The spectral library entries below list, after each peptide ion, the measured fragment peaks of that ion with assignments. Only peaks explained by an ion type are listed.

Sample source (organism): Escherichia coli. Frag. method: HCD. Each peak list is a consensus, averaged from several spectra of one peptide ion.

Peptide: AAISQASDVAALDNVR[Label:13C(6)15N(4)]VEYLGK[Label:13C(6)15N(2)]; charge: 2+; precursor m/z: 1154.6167
pico m/z 101.071, int. 63 (Imm-Q)
pico m/z 115.087, int. 33 (a(2)+)
pico m/z 136.075, int. 63 (Imm-Y)
pico m/z 137.116, int. 78 (y(1)-H2O+)
pico m/z 143.081, int. 50 (b(2)+)
pico m/z 155.127, int. 32 (y(1)+)
pico m/z 212.148, int. 69 (y(2)+)
pico m/z 242.149, int. 20 (internal VAA)
pico m/z 256.165, int. 79 (b(3)+)
pico m/z 274.103, int. 20 (internal ASD)
pico m/z 311.170, int. 31 (internal ISQ-H2O)
pico m/z 325.186, int. 40 (b(4)-H2O+)
pico m/z 325.232, int. 33 (y(3)+)
pico m/z 329.181, int. 25 (internal ISQ)
pico m/z 343.197, int. 48 (b(4)+)
pico m/z 471.255, int. 24 (b(5)+)
pico m/z 488.294, int. 26 (y(4)+)
pico m/z 542.292, int. 27 (b(6)+)
pico m/z 882.515, int. 27 (y(7)+)
pico m/z 1095.625, int. 100 (y(9)+)
pico m/z 1210.652, int. 47 (y(10)+)
pico m/z 1323.736, int. 43 (y(11)+)
pico m/z 1394.772, int. 63 (y(12)+)
pico m/z 1465.810, int. 88 (y(13)+)
pico m/z 1564.878, int. 38 (y(14)+)
pico m/z 1679.904, int. 19 (y(15)+)
pico m/z 1766.937, int. 30 (y(16)+)
Confidence: 0.99